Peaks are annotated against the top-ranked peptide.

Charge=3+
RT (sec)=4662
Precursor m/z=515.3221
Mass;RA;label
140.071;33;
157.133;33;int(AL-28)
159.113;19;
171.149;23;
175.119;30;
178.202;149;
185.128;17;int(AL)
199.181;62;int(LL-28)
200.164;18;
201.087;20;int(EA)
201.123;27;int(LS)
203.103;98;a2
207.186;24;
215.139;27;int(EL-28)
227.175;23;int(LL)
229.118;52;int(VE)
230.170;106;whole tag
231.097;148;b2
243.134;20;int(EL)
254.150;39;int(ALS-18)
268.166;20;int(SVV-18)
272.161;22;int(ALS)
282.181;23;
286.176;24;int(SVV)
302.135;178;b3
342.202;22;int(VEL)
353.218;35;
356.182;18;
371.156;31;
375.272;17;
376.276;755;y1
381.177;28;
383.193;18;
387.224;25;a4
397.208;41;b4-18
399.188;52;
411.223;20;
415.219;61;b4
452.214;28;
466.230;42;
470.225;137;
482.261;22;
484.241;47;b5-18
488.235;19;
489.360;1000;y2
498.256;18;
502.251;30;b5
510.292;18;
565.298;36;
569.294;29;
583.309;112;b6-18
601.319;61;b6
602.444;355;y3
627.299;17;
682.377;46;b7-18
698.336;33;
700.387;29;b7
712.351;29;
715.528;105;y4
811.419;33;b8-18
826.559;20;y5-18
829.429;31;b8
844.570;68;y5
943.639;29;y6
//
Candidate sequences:
#1 TEALSVVELLLK(tmt) 99%
Modified residues: a TMT 6/10/11-plex tag on K12 | Calculated mass: 1542.9436 Da | Precursor mass error: +0.6 ppm | Backbone bonds with an ion: 10 of 11 | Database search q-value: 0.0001 | Protein: Proteasome adapter and scaffold protein ECM29 (Ecpas, Q6PDI5) | Precursor neutral mass: 1542.944 Da | Order not fixed by the main ion series: T1-E2

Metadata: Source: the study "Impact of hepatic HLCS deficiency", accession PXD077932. Sampled organism(s): Mus musculus. Recorded for this sample: run type: fraction series; material: liver; genotype: Hlcs floxed; time: 24 h fasted; tmt mix: eGFP-injected control and iCre-injected Hlcs liver knockout; fraction: 7. Digestion enzyme: trypsin. Measured on Orbitrap Fusion Lumos (HCD).